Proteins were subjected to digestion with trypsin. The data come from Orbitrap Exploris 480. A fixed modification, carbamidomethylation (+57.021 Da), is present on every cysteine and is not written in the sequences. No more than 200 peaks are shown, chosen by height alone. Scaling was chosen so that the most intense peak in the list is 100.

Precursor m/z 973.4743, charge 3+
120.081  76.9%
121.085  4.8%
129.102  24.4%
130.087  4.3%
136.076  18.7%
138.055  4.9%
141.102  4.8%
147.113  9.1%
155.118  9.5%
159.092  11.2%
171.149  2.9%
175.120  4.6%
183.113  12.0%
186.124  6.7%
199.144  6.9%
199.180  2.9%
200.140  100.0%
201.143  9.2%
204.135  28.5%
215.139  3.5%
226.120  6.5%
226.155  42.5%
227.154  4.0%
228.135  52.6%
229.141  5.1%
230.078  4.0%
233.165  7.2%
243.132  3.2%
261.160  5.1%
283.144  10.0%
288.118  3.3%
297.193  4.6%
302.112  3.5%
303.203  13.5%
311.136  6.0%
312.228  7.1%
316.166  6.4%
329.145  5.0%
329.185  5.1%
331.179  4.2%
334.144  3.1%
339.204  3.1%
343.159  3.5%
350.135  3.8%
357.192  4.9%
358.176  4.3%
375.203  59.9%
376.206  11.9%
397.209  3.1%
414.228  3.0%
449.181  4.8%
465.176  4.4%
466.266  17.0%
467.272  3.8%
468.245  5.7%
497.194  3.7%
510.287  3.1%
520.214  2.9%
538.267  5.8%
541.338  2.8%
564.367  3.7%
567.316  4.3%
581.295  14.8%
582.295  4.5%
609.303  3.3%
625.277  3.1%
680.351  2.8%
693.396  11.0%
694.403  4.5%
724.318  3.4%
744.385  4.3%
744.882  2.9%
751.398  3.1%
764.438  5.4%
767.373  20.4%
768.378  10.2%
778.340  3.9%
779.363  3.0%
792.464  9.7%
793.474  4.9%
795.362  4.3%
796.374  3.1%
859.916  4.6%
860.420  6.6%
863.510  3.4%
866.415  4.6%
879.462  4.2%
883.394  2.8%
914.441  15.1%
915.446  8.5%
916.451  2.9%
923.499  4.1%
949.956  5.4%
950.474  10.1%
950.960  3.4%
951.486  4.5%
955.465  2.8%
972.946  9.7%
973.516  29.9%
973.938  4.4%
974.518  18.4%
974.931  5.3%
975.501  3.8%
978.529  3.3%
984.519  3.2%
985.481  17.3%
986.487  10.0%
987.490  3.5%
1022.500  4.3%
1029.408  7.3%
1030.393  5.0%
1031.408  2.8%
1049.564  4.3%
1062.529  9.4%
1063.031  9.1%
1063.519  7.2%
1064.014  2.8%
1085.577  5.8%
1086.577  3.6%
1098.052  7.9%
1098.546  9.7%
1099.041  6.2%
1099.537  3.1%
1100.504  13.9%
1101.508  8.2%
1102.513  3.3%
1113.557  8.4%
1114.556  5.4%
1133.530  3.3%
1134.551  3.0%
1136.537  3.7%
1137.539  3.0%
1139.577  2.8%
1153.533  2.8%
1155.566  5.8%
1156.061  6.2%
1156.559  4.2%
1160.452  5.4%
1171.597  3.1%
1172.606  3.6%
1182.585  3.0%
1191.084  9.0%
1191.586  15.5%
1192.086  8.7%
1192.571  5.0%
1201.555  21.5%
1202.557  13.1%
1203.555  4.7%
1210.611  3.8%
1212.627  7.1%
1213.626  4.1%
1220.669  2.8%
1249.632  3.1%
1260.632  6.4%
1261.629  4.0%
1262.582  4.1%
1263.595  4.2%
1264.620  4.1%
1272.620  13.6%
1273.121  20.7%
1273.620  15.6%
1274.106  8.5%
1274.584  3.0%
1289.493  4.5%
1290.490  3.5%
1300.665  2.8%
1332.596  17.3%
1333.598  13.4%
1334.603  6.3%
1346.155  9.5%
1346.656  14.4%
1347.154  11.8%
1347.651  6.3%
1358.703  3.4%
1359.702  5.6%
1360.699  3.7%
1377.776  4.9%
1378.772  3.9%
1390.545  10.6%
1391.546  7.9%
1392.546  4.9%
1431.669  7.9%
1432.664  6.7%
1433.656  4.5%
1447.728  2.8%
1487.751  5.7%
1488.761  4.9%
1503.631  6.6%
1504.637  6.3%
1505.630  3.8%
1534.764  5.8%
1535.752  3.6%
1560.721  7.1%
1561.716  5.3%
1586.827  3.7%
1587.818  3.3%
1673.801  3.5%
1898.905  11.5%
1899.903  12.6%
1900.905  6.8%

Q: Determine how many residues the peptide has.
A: Its length is 25 residues.

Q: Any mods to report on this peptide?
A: No modifications to list.

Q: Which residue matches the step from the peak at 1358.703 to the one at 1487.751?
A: Observed 129.048, residue mass 129.043, matched to glutamate (E).

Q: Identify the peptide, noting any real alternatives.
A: NLFYADAPKPQLEVMTDAFWDYVGK
Confidence: near certain
Also possible: nothing close

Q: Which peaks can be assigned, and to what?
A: 147.113 [y1]; 204.135 [y2]; 303.203 [y3]; 466.266 [y4]; 581.295 [y5]; 767.373 [y6]; 914.441 [y7]; 985.481 [y8]; 1100.504 [y9]; 1201.555 [y10]; 1332.596 [y11]; 1431.669 [y12]; 1560.721 [y13]; 1673.801 [y14]; 1898.905 [y16]; 949.956 [y16 2+]; 1062.529 [y18 2+]; 1098.052 [y19 2+]; 1155.566 [y20 2+]; 1191.084 [y21 2+]; 1272.620 [y22 2+]; 1346.155 [y23 2+]; 228.135 [b2]; 375.203 [b3]; 538.267 [b4]; 609.303 [b5]; 795.362 [b7]; 1358.703 [b12]; 1487.751 [b13]; 744.385 [b13 2+]; 1586.827 [b14]; 129.102 [y1-H2O]; 130.087 [y1-NH3]; 186.124 [y2-H2O]; 1263.595 [y22-H2O 2+]; 357.192 [b3-H2O]; 358.176 [b3-NH3]; 778.340 [b7-NH3]; 200.140 [a2]; 215.139 [int LE-CO]; 226.120 [int PQ]; 226.155 [int PK]; 233.165 [int LF-CO]; 243.132 [int LE]; 261.160 [int LF]; 288.118 [int TDA]; 297.193 [int APK]; 302.112 [int WD]; 334.144 [int DAF]; 339.204 [int PQL]; 350.135 [int YAD]; 449.181 [int FWD]; 465.176 [int WDY]; 468.245 [int PQLE]; 567.316 [int PQLEV]; 693.396 [int PKPQLE]; 120.081 [immonium F]; 136.076 [immonium Y]; 159.092 [immonium W]; 121.085 [immonium F isotope]; 201.143 [a2 isotope]; 376.206 [b3 isotope]; 467.272 [y4 isotope]; 582.295 [y5 isotope]; 694.403 [int PKPQLE isotope]; 744.882 [b13 2+ isotope]; 768.378 [y6 isotope]; 915.446 [y7 isotope]; 916.451 [y7 2nd isotope]; 986.487 [y8 isotope]; 987.490 [y8 2nd isotope]; 1063.031 [y18 2+ isotope]; 1098.546 [y19 2+ isotope]; 1099.041 [y19 2+ 2nd isotope]; 1099.537 [y19 2+ 3rd isotope]; 1101.508 [y9 isotope]; 1102.513 [y9 2nd isotope]; 1156.061 [y20 2+ isotope]; 1156.559 [y20 2+ 2nd isotope]; 1191.586 [y21 2+ isotope]; 1192.086 [y21 2+ 2nd isotope]; 1202.557 [y10 isotope]; 1203.555 [y10 2nd isotope]; 1273.121 [y22 2+ isotope]; 1273.620 [y22 2+ 2nd isotope]; 1333.598 [y11 isotope]; 1334.603 [y11 2nd isotope]; 1346.656 [y23 2+ isotope]; 1347.154 [y23 2+ 2nd isotope]; 1347.651 [y23 2+ 3rd isotope]; 1359.702 [b12 isotope]; 1360.699 [b12 2nd isotope]; 1432.664 [y12 isotope]; 1433.656 [y12 2nd isotope]; 1488.761 [b13 isotope]; 1561.716 [y13 isotope]; 1587.818 [b14 isotope]; 1899.903 [y16 isotope]; 1900.905 [y16 2nd isotope]

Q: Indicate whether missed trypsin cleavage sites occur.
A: The peptide contains none.

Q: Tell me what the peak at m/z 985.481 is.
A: m/z 985.481 = y8; the last 8 residues (AFWDYVGK), charge 1+.

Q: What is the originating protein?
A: Apolipoprotein A-IV (A0A8C4DD04), residues 49 to 73.